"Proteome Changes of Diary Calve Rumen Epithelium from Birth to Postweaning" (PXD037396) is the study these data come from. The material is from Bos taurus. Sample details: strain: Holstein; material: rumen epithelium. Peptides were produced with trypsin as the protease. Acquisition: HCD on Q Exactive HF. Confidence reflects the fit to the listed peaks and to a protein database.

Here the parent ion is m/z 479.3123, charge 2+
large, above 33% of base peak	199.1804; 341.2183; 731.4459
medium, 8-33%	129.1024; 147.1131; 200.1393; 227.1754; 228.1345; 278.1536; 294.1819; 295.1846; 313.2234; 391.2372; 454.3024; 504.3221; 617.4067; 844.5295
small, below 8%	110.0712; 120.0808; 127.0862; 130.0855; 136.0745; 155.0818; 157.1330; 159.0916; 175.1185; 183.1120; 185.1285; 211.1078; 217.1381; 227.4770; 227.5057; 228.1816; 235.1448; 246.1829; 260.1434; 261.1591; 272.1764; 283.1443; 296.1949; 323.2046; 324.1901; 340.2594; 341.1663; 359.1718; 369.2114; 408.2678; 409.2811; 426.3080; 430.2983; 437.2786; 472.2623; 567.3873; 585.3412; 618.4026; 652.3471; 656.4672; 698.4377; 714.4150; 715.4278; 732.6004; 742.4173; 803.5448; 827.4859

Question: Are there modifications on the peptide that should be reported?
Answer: No, there is none to report.

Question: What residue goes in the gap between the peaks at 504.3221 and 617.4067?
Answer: The step is 113.0846; leucine or isoleucine (L/I) has residue mass 113.0841 and matches it.

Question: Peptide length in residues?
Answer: It contains 8 residues.

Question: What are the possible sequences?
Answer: LINLLLMK
Match confidence: 0.99

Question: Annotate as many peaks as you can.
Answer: 147.1131 y1 +K; 278.1536 y2 +M; 391.2372 y3 +L; 504.3221 y4 +L; 617.4067 y5 +L; 731.4459 y6 +N; 844.5295 y7 +I; 227.1754 b2 +LI; 341.2183 b3 +N; 454.3024 b4 +L; 567.3873 b5 +L; 129.1024 y1-H2O; 130.0855 y1-NH3; 260.1434 y2-H2O; 714.4150 y6-NH3; 323.2046 b3-H2O; 324.1901 b3-NH3; 437.2786 b4-NH3; 199.1804 a2; 313.2234 a3; 426.3080 a4; 200.1393 IN-CO internal; 228.1345 IN internal; 340.2594 LLL internal